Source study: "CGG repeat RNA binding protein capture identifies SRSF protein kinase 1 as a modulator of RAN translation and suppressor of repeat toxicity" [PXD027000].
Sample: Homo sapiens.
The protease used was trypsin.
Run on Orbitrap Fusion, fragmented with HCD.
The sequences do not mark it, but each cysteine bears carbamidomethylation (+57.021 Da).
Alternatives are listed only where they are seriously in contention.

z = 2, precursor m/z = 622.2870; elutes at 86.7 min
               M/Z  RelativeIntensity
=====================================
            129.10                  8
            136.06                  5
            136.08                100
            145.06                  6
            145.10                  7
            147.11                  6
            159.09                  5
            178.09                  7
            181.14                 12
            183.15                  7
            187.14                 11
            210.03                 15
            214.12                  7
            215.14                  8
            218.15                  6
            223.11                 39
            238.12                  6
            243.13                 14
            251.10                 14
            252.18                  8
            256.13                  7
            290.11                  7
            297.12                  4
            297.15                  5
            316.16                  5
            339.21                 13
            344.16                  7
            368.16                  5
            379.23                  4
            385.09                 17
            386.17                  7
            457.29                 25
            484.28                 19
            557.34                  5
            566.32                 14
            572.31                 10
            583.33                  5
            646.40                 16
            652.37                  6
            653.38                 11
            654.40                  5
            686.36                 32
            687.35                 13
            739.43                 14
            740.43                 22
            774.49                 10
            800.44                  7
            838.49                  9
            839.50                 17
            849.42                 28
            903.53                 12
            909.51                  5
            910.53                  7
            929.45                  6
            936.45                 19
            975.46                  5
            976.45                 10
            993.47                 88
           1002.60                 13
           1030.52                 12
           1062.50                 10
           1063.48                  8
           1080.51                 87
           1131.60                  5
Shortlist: {"YSGSYNDYLR(+6)": 0.99}
Modifications: a heavy SILAC label on R10
Error: -1.4 ppm
Explained intensity: 54%
Organism: Homo sapiens
Order taken from the database: Y8-L9
Fragment ions: 136.08: imm(Y); 145.06: SG internal; 181.14: y1; 223.11: a2; 251.10: b2; 290.11: b3-H2O; 457.29: y3; 572.31: y4; 686.36: y5; 849.42: y6; 936.45: y7; 975.46: y8-H2O; 976.45: y8-NH3; 993.47: y8; 1062.50: y9-H2O; 1063.48: y9-NH3; 1080.51: y9